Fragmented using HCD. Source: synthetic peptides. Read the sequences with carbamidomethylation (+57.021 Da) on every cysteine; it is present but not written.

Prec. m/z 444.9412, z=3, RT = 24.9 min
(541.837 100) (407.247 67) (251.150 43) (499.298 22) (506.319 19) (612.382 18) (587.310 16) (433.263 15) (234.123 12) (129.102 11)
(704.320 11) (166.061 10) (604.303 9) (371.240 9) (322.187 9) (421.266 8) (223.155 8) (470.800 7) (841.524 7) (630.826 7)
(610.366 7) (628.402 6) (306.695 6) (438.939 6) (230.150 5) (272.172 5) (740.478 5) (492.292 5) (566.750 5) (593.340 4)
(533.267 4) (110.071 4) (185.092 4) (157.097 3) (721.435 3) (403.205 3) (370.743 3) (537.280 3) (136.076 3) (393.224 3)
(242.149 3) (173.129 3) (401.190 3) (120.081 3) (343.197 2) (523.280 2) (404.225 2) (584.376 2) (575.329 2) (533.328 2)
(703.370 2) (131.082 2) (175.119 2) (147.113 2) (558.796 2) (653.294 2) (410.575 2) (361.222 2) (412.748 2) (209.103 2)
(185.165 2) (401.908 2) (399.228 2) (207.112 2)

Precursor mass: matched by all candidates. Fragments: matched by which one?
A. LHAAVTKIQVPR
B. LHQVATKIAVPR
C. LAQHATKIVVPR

LHAAVTKIQVPR (A). Matched b and y ions: 21 for A, 6 for B and 4 for C.

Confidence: 99%
Peak identities: 110.071 = imm H | 175.119 = y1 | 209.103 = int. HA | 223.155 = a2 | 230.150 = int. TK | 242.149 = int. IQ | 251.150 = b2 | 272.172 = y2 | 306.695 = y5^2 | 322.187 = b3 | 343.197 = int. AAVT | 361.222 = b7^2 | 370.743 = y6^2 | 371.240 = y3 | 393.224 = b4 | 407.247 = y11^3 | 412.748 = y7-NH3^2 | 421.266 = y7^2 | 438.939 = prec-H2O^3 | 470.800 = y8^2 | 492.292 = b5 | 499.298 = y4 | 506.319 = y9^2 | 533.328 = y10-NH3^2 | 541.837 = y10^2 | 575.329 = b6-H2O | 593.340 = b6 | 610.366 = y11^2 | 612.382 = y5 | 721.435 = b7 | 740.478 = y6 | 841.524 = y7